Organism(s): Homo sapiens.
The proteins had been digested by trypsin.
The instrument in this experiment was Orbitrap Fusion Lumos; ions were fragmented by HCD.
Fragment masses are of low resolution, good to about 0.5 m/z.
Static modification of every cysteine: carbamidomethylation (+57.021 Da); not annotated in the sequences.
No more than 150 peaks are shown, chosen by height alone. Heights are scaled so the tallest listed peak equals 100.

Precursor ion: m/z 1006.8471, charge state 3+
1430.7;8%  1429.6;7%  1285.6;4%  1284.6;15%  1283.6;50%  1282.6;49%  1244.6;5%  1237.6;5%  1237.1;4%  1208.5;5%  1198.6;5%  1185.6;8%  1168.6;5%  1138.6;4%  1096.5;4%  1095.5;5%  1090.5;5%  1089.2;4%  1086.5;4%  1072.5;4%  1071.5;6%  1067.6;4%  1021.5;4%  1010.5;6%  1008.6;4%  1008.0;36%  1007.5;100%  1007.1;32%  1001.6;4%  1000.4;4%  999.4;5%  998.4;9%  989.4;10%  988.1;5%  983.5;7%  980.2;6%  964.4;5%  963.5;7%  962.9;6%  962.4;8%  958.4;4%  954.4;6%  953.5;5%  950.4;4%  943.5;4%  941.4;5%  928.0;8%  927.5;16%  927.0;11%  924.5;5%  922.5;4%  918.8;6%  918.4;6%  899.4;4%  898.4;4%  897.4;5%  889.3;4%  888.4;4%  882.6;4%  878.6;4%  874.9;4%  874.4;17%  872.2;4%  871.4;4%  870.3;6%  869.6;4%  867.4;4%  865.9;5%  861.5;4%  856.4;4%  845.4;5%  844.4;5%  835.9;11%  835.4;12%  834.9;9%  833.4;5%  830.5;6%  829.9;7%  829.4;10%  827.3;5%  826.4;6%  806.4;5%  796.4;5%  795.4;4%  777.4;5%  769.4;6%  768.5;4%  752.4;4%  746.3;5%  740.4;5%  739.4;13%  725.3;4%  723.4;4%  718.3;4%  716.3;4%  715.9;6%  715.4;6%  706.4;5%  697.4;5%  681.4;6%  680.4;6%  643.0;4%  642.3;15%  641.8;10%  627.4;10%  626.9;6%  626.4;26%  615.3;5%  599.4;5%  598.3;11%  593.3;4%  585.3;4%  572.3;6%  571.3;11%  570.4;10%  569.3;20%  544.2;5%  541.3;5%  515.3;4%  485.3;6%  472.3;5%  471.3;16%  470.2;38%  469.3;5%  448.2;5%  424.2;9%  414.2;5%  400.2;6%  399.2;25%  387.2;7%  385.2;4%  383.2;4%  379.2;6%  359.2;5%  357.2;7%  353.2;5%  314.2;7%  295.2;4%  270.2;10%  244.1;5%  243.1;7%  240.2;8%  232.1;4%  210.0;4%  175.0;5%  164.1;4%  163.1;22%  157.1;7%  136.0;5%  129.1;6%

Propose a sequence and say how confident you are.
[Carbamyl]-ILEAVGLQDIAPSPAAFPNFEDSTLFGR (0.90)

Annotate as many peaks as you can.
175.0  y1+
232.1  y2+
379.2  y3+
680.4  y6+
795.4  y7+
924.5  y8+
1071.5  y9+
1185.6  y10+
1282.6  y11+
642.3  y11++
1429.6  y12+
834.9  y15++
878.6  y16++
927.0  y17++
962.4  y18++
157.1  b1+
270.2  b2+
399.2  b3+
470.2  b4+
569.3  b5+
626.4  b6+
739.4  b7+
867.4  b8+
1095.5  b10+
129.1  a1+
1138.6  a11+
400.2  b3+ 13C
471.3  b4+ 13C
570.4  b5+ 13C
740.4  b7+ 13C
1072.5  y9+ 13C
1096.5  b10+ 13C

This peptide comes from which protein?
SURP and G-patch domain-containing protein 2 (SUGP2, Q8IX01), residues 498 to 525.

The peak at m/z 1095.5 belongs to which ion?
m/z 1095.5 = b10+; the first 10 residues (ILEAVGLQDI), charge 1+.

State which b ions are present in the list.
b1, b2, b3, b4, b5, b6, b7, b8 and b10.

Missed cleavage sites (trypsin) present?
No missed sites.